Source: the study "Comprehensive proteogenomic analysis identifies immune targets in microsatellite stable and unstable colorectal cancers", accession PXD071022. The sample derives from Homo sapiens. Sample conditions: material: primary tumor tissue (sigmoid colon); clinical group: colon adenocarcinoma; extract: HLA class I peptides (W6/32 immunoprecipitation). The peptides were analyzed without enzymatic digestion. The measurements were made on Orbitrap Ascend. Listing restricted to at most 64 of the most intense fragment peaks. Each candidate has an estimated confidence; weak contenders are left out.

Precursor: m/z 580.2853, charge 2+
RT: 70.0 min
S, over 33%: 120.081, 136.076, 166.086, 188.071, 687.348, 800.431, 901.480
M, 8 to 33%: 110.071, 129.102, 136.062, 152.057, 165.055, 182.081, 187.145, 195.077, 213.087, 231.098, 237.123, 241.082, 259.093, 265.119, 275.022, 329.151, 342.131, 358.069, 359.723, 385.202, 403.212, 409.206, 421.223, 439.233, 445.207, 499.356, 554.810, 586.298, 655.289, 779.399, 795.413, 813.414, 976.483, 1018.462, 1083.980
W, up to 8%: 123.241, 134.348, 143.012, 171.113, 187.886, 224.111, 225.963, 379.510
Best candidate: EETLTRTYF
Confidence in the match: 99%
Other contenders: none close
Mods: none
Monoisotopic mass: 1158.5557 Da
Intensity explained: 59%
Cleavages seen: 6 of 8
Residues the ladder does not order: R6-T7
Peaks accounted for:
687.348  y5+
136.076  Imm-Y
120.081  Imm-F
901.480  y7+
166.086  y1+
800.431  y6+
421.223  int(RTY)
976.483  b8-H2O+
231.098  a2+
241.082  b2-H2O+
813.414  b7-H2O+
329.151  y2+
586.298  y4+
403.212  int(RTY-H2O)
265.119  int(TY)
237.123  int(TY-CO)
342.131  b3-H2O+
259.093  b2+